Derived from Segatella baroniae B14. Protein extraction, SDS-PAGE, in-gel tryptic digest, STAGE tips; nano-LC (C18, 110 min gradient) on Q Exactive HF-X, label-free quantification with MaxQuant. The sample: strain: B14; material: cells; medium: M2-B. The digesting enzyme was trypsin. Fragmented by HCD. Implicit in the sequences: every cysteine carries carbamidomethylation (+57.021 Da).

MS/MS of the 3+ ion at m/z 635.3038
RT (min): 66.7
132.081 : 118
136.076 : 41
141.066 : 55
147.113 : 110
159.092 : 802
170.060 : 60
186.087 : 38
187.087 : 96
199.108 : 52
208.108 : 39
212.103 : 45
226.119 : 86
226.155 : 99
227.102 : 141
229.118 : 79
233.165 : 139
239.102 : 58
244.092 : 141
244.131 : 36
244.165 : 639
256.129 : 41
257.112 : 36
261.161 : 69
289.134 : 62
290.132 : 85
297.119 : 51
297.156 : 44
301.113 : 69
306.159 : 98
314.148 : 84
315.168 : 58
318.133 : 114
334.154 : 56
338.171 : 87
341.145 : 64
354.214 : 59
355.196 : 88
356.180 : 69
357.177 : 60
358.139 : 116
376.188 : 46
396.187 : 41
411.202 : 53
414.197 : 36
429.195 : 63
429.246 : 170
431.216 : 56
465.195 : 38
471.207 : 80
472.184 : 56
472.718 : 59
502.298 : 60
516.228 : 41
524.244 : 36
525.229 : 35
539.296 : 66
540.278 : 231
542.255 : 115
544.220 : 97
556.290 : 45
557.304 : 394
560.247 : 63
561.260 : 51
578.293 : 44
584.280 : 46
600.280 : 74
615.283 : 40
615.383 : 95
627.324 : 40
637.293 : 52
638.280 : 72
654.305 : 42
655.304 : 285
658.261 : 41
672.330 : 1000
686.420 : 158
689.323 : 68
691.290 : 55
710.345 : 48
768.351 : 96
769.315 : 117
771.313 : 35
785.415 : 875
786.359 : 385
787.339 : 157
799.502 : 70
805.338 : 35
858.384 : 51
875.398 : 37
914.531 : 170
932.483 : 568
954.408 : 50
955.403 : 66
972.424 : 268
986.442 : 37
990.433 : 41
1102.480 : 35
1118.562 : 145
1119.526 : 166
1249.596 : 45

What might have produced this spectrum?
ADKNPEMWFLDQGQPK - 0.99

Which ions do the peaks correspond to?
672.330 → y6
785.415 → y7
159.092 → immonium W
244.165 → y2
932.483 → y8
557.304 → y5
655.304 → b6
972.424 → b8
540.278 → y5-17
429.246 → y4
1118.562 → y9
227.102 → internal PE
244.092 → internal DQ
233.165 → internal FL-28
769.315 → b7-17
147.113 → y1
226.155 → y2-18
306.159 → internal WF-28
544.220 → internal PEMW
355.196 → y3-17
226.119 → internal QP
314.148 → internal QGQ
229.118 → internal LD
638.280 → b6-17
301.113 → internal DQG
261.161 → internal FL
955.403 → b8-17
341.145 → internal NPE
560.247 → b9^2
357.177 → internal LDQ
354.214 → y3-18
315.168 → b3
334.154 → internal WF
472.184 → internal NPEM
691.290 → internal PEMWF
411.202 → b4-18
637.293 → b6-18
199.108 → internal PE-28
954.408 → b8-18
376.188 → internal FLD
212.103 → internal NP
1249.596 → y10
297.156 → b3-18
186.087 → internal QG
465.195 → internal MWF
244.131 → internal DK
414.197 → internal LDQG